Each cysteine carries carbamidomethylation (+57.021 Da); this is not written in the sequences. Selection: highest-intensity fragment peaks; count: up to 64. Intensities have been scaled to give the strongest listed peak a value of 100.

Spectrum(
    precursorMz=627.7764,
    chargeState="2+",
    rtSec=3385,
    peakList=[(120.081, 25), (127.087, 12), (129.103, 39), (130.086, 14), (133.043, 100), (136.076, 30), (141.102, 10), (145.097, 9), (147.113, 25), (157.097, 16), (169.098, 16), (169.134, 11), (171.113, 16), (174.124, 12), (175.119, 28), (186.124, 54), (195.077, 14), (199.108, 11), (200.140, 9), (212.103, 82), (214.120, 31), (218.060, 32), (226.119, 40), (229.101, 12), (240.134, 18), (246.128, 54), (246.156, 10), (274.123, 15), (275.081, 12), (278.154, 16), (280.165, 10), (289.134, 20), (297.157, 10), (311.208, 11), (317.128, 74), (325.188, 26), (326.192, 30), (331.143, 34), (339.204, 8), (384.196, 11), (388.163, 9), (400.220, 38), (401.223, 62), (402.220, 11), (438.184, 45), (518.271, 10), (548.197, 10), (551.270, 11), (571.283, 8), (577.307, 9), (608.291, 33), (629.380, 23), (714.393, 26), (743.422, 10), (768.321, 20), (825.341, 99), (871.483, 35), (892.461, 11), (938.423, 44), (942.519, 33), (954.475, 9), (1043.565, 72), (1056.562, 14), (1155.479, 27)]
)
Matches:
1. VGCIGCGLCMK: 99%
Calculated monoisotopic mass: 1253.5389 Da
Precursor mass error: -0.5 ppm
Cleavages seen: 10 of 10
Annotation: a2 129.103; y1-NH3 130.086; immonium C(cam) 133.043; y1 147.113; b2 157.097; int GCG 275.081; y2 278.154; a3 289.134; b3 317.128; int GCI 331.143; int GCIG 388.163; y3 438.184; y4 551.270; y5 608.291; y6 768.321; y7 825.341; y8 938.423; y10 1155.479

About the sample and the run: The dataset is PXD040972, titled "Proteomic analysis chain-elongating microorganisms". Experimental condition: organism: Clostridium kluyveri-dominated enrichment culture; material: cell pellet; medium: mineral medium. Cleaved with trypsin. The instrument was Q Exactive, and the fragmentation method was HCD.